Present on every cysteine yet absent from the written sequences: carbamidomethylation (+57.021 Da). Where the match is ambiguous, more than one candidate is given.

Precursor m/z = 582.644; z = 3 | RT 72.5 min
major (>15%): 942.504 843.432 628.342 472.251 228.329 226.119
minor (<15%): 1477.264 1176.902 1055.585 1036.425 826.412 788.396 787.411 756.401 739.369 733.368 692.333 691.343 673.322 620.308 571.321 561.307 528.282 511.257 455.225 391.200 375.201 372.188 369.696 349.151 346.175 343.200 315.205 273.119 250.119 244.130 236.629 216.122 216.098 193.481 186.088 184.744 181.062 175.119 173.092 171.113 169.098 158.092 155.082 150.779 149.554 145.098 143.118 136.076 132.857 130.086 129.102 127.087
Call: ATAVANYLVSQGVPAER, probability 99%
Formula: C76H124N22O25 | Bond coverage: 13 of 16 | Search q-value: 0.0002 | Residues the ladder does not order: A1-T2, A5-N6, A15-E16
Peak labels: 136.076 -> immonium Y, 143.118 -> AV-CO internal, 145.098 -> a2, 155.082 -> b2-H2O, 158.092 -> y1-NH3, 169.098 -> PA internal, 171.113 -> AV internal, 173.092 -> b2, 175.119 -> y1, 186.088 -> AN internal, 216.098 -> SQ internal, 226.119 -> b3-H2O, 236.629 -> y4²⁺, 244.130 -> b3, 273.119 -> SQG internal, 315.205 -> a4, 343.200 -> b4, 349.151 -> ANY internal, 369.696 -> y7-H2O²⁺, 372.188 -> VSQG internal, 375.201 -> y3, 391.200 -> NYL internal, 455.225 -> y4-NH3, 472.251 -> y4, 511.257 -> b6-NH3, 528.282 -> b6, 571.321 -> y5, 628.342 -> y6, 691.343 -> b7, 739.369 -> y7-NH3, 756.401 -> y7, 826.412 -> y8-NH3, 843.432 -> y8, 942.504 -> y9, 1055.585 -> y10

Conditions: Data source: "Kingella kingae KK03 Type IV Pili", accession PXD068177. Organism(s): Kingella kingae PYKK081. The sample: strain: KK03; genotype: wild type; material: purified type IV pili; medium: chocolate agar. The digest was prepared with trypsin. Mass spectrometer: Orbitrap Exploris 480.